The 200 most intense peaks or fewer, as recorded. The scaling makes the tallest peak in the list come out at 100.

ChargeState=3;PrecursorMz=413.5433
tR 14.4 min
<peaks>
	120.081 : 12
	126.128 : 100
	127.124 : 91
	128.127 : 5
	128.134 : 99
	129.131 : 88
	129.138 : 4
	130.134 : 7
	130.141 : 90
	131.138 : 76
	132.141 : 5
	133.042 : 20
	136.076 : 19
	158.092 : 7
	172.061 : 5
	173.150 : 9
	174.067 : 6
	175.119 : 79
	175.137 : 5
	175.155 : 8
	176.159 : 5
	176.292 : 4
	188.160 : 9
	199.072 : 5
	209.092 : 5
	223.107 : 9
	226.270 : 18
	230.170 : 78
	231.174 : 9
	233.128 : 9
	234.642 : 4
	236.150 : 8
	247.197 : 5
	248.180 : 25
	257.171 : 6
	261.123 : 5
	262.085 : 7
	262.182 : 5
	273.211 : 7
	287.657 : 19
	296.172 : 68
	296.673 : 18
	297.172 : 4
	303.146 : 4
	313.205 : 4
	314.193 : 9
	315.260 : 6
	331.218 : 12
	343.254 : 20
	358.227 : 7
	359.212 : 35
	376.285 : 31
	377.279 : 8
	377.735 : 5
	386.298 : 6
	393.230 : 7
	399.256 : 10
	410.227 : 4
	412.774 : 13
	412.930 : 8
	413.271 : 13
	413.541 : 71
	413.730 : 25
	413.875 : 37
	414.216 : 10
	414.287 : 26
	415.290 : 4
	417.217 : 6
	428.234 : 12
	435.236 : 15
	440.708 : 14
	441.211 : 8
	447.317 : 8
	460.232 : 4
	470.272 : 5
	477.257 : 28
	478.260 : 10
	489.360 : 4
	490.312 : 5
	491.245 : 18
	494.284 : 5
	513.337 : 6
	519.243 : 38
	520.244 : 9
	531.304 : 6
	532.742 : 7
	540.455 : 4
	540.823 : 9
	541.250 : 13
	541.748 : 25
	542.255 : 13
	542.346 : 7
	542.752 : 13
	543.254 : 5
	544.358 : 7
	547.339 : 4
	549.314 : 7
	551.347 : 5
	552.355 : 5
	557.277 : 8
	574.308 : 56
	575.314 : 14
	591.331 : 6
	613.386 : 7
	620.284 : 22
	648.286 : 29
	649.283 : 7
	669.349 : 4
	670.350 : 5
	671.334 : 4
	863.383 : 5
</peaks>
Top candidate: [TMT6plex]-EC[Carbamidomethyl]EPYRR - 99%
Mods: a TMT 6/10/11-plex tag on the N-terminus and carbamidomethylation on C2; Precursor error: +0.3 ppm; Intensity explained: 68%; Backbone bonds with an ion: 6 of 6; Measured neutral mass: 1237.608 Da; Stretches of unproven order: none
Annotated peaks:
126.128: reporter
127.124: reporter
128.127: reporter
128.134: reporter
129.131: reporter
129.138: reporter
130.134: reporter
130.141: reporter
131.138: reporter
132.141: reporter M+1
133.042: immonium C(cam)
136.076: immonium Y
158.092: y1-NH3
175.119: y1
230.170: cleaved tag
231.174: cleaved tag M+1
233.128: int(PY-CO)
261.123: int(PY)
287.657: y4-NH3++
296.172: y4++
296.673: y4++ M+1
297.172: y4++ M+2
314.193: y2-NH3
331.218: y2
359.212: b1
413.541: precursor+++
413.875: precursor+++ M+1
440.708: y6++
441.211: y6++ M+1
477.257: y3-NH3
478.260: y3-NH3 M+1
491.245: a2
494.284: y3
519.243: b2
520.244: b2 M+1
574.308: y4-NH3
575.314: y4-NH3 M+1
591.331: y4
648.286: b3
649.283: b3 M+1
863.383: y6-NH3

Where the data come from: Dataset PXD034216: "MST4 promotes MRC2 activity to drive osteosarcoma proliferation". Biological source: Homo sapiens. Experimental condition: strain: SaOS-2; material: osteosarcoma cells; tmt mix: MST4 overexpression and empty vector control, three replicates each. Digest: trypsin. The mass spectrometer used was Orbitrap Fusion, with HCD as the fragmentation method.